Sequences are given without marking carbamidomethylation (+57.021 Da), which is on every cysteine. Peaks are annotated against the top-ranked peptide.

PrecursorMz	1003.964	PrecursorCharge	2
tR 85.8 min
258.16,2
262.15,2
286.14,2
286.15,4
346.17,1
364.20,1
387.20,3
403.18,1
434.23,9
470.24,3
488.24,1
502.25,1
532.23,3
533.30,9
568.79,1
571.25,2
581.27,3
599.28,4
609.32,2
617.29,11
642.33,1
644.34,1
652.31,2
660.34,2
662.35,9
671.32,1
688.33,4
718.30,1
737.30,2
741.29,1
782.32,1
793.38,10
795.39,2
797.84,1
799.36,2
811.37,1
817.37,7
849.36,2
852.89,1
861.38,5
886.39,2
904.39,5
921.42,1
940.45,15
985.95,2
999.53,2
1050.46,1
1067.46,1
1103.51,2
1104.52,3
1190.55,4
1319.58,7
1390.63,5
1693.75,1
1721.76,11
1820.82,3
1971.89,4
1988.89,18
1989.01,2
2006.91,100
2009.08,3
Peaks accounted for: y2 +SR = 262.15; y4 +AT = 434.23; y5 +V = 533.30; y6 +E = 662.35; y7 +M = 793.38; y8 +F = 940.45; y9 +Y = 1103.51; y10 +S = 1190.55; y11 +E = 1319.58; y12 +A = 1390.63; y15 +TTE = 1721.76; y15++ = 861.38; y16 +V = 1820.82; b3 +WVT = 387.20; b4 +T = 488.24; b5 +E = 617.29; b6 +A = 688.33; b7 +E = 817.37; b8 +S = 904.39; b9 +Y = 1067.46; y3-NH3 = 346.17; y6-H2O = 644.34; b4-H2O = 470.24; b5-H2O = 599.28; b7-H2O = 799.36; b8-H2O = 886.39; a2 = 258.16; precursor = 2006.91; int(TTEA) = 403.18; y9 M+1 = 1104.52
Ranking:
#1 WVTTEAESYFMEVATSR - confident
Molecular formula: C89H131N21O30S; Calculated monoisotopic mass: 2005.9091 Da; Intensity explained: 77%; Bonds covered: 14 of 16; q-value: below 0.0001; Protein match: Heme-binding protein 1 (LOC113095430, A0A6P6P6U7); Location: 58-74; Precursor neutral mass: 2005.913 Da

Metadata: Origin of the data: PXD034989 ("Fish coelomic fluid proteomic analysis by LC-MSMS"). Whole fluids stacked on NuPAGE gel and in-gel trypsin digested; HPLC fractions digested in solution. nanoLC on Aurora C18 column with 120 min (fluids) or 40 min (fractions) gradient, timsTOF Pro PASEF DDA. Protease: trypsin. MS/MS acquired on timsTOF Pro.